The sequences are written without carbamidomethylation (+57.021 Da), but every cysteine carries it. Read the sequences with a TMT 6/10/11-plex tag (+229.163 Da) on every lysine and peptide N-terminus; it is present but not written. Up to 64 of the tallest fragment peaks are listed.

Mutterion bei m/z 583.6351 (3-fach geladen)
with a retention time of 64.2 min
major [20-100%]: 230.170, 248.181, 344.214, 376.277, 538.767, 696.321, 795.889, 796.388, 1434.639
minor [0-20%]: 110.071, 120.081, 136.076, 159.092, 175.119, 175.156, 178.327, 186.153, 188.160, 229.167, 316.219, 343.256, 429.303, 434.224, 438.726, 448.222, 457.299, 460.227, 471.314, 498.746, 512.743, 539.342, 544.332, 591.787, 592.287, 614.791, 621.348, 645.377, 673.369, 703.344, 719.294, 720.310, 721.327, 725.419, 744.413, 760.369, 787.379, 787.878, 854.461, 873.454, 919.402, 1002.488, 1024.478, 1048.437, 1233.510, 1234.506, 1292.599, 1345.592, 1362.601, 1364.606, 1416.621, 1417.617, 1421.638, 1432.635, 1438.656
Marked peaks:
| m/z | ion |
|---|---|
| 175.119 | y(1) +R |
| 873.454 | y(8) |
| 1292.599 | y(13) |
| 703.344 | y(14) 2+ +I |
| 344.214 | b(1) +N |
| 457.299 | b(2) +I |
| 544.332 | b(3) +S |
| 316.219 | a(1) |
| 429.303 | a(2) |
| 230.170 | tag ion |
Peptide: NISSGSTTSADLPNR
Estimated confidence: 90%
Other contenders: -
Mods: only the fixed ones
Chemical formula: C68[13C]4H122N21[15N]O28
Calculated mass: 1747.8903 Da
Error: -3.9 ppm
Explained intensity: 24%
Protein: Spindle and centriole-associated protein 1 (SPICE1, Q8N0Z3)
Protein positions: 312-326
Species: Homo sapiens

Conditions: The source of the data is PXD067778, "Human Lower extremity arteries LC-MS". Biological source: Homo sapiens. The study screens proteins in lower extremity arteries from patients with type 2 diabetes and from non-diabetic controls to find therapeutic targets for diabetic vascular complications. Three diabetic and three control artery samples, obtained at amputation, were labelled with a 6-plex TMT and measured together in repeated injections. Sample details: material: lower extremity artery. The digesting enzyme was trypsin. The mass spectrometer used was TripleTOF 5600, with HCD as the fragmentation method.